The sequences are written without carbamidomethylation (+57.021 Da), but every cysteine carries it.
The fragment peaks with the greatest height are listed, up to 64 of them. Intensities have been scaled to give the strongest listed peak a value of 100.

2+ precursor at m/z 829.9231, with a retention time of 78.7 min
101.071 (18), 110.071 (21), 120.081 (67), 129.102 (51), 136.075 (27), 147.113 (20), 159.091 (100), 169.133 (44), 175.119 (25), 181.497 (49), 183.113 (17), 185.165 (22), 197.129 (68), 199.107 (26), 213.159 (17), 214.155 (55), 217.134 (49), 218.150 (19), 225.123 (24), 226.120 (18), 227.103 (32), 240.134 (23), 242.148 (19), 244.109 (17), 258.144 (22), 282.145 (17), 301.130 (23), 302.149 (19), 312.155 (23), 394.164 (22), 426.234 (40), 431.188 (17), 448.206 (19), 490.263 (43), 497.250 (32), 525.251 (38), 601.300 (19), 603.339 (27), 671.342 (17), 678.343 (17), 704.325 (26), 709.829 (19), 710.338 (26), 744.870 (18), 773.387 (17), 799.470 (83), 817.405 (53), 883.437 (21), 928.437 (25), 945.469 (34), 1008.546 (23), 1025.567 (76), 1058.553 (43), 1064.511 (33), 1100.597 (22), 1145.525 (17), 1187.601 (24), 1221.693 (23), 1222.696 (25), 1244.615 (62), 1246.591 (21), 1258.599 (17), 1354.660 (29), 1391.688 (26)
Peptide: LGPFGELQLQQDDAK
Confidence: 0.99
Mods: none; Explained intensity: 28%; Backbone bonds with an ion: 12 of 14; Protein match: Histone acetyltransferase TAF1/250 (TGME49_276180, S8FAV8)
Labelled peaks: {"immonium Q": 101.071, "immonium F": 120.081, "y(1)-H2O": 129.102, "y(1)": 147.113, "y(2)": 218.150, "GPF internal": 302.149, "y(4)": 448.206, "b(6)": 601.300, "y(6)": 704.325, "y(13)^2": 744.870, "y(14)^2": 773.387, "y(7)": 817.405, "y(8)-NH3": 928.437, "y(8)": 945.469, "y(9)": 1058.553, "y(10)": 1187.601, "y(11)": 1244.615, "y(12)": 1391.688}
Probably co-isolated: QLGGWFFNCTAEEKPAEKPVPEPVISQQK, charge 4, m/z 829.42; its peaks: y(4) 490.263, y(7) 799.470, y(9) 1025.567, y(11) 1221.693

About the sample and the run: The biological material was derived from Toxoplasma gondii ME49. Sample details: strain: ME49; extract: in-gel tryptic digest. Proteins were digested with trypsin. Spectra from Orbitrap Eclipse.